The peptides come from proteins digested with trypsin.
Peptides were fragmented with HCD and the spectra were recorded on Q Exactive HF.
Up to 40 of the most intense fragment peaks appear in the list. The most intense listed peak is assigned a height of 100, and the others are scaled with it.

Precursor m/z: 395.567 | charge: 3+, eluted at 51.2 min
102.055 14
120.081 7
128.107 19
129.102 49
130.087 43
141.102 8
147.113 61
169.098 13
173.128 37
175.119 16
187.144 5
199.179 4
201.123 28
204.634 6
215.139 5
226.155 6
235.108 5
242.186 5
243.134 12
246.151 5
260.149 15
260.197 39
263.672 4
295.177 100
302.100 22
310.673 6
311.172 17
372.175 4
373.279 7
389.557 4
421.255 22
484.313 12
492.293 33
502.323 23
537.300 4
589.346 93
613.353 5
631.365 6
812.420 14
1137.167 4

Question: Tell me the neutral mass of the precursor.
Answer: 1183.679 Da, calculated as (m/z − 1.00728) × 3.

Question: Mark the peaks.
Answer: 147.11 y_1 +K, 260.20 y_2 +I, 373.28 y_3 +I, 187.14 y_3 2+, 502.32 y_4 +E, 631.37 y_5 +E, 226.16 b_2 +PK, 812.42 b_7, 129.10 y_1-H2O, 130.09 y_1-NH3, 242.19 y_2-H2O, 484.31 y_4-H2O, 613.35 y_5-H2O, 537.30 b_5-NH3, 372.18 internal EEI, 102.06 immonium E

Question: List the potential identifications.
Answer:
- PKLNTEEIIK - 0.99

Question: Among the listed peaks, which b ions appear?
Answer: b2 and b7.